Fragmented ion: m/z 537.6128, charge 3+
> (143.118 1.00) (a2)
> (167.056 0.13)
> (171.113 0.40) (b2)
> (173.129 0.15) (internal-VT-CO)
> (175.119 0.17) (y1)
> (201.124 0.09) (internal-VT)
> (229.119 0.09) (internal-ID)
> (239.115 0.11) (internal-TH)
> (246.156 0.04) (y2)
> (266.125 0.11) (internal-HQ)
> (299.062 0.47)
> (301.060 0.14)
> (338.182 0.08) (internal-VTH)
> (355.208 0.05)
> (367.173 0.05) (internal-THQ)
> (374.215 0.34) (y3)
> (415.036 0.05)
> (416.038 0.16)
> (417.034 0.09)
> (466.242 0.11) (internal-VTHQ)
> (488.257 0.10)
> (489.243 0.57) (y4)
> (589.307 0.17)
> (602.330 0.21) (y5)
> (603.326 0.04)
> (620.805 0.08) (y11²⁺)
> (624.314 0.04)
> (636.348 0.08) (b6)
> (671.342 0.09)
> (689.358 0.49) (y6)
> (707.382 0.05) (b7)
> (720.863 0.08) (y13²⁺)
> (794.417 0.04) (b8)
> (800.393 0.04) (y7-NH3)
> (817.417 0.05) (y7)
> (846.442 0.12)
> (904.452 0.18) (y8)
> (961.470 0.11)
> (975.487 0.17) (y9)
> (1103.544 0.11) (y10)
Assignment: AVVTHQASQSIDQAR (99%)
Calculated monoisotopic mass: 1609.8172 Da
Explained intensity: 74%
Source protein: Probable acyl-coenzyme A oxidase acox-1.5 (acox-1.5, P34355)
Species: Caenorhabditis elegans
Measured neutral mass: 1609.817 Da

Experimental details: Sampled organism(s): Caenorhabditis elegans. Conditions of this sample: material: whole animals, neuronal proteins labelled by TurboID; genotype: pan-neuronal pkc-1(A160E) gain of function; pan-neuronal TurboID; time: young adult; extract: streptavidin-enriched proteins, total peptides. Proteins were digested with trypsin. Precursors were fragmented using HCD; instrument: Q Exactive HF.